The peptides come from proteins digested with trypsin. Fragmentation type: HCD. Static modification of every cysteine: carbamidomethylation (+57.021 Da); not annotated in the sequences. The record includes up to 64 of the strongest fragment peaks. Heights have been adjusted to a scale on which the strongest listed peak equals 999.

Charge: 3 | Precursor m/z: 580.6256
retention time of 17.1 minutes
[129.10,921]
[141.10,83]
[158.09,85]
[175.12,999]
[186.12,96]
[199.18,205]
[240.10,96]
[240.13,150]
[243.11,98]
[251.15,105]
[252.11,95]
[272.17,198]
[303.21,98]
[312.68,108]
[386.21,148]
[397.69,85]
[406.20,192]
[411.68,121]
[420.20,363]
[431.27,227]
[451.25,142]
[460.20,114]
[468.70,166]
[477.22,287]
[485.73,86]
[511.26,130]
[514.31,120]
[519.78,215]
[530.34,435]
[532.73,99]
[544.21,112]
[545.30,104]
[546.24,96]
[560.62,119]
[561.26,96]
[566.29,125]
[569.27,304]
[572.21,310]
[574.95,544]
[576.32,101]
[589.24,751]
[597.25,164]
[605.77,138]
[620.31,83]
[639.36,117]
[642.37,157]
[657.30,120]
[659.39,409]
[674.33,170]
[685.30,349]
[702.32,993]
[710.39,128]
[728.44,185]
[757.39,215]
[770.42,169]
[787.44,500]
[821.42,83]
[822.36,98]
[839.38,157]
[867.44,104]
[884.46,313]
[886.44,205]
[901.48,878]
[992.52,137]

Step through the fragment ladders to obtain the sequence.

Since the precursor at m/z 580.6256 has charge 3+, its neutral mass is 1738.855 Da.

y-ion series, C-terminus onward, starting at 19.018 (water plus a proton):
y1 175.12: +156.10 = R
y2 303.21: +128.09 = K
y3 431.27: +128.06 = Q
y4 530.34: +99.07 = V
y6 787.44: +257.10 = tentatively A + W, or C(+57.02) + P, or E + Q, order unknown
y7 901.48: +114.04 = N
Delta mass, final y ion to intact peptide (MH+): 838.38 = unidentified residues

b series (read from the N-terminus; start 1.007, a proton):
b ion 460.20: +459.19 = unidentified residues
b ion 589.24: +129.04 = E
b ion 702.32: +113.08 = L/I
b ion 839.38: +137.06 = H

Result: [459.19 Da]ELHN[257.10 Da]VQKR, incomplete where a mass is shown. L = Leu or Ile.

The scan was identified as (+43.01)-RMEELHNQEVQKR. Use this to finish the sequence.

(+43.01)-RME accounts for the 459.19 gap (calc. 459.190).
QE accounts for the 257.10 gap (calc. 257.101).
Whole peptide: calculated 1738.853 Da, measured 1738.855.

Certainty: 0.99
Fragment annotation:
158.09  y1-NH3
175.12  y1
243.11  int NQ
251.15  int LH
252.11  int HN
303.21  y2
411.68  b6-NH3++
420.20  b6++
431.27  y3
451.25  y7++
460.20  b3
468.70  b7-NH3++
477.22  b7++
511.26  y8-NH3++
519.78  y8++
530.34  y4
532.73  b8-NH3++
572.21  b4-NH3
574.95  precursor-NH3+++
576.32  y9++
589.24  b4
597.25  b9-NH3++
605.77  b9++
674.33  a5
685.30  b5-NH3
702.32  b5
770.42  y6-NH3
787.44  y6
822.36  b6-NH3
839.38  b6
884.46  y7-NH3
901.48  y7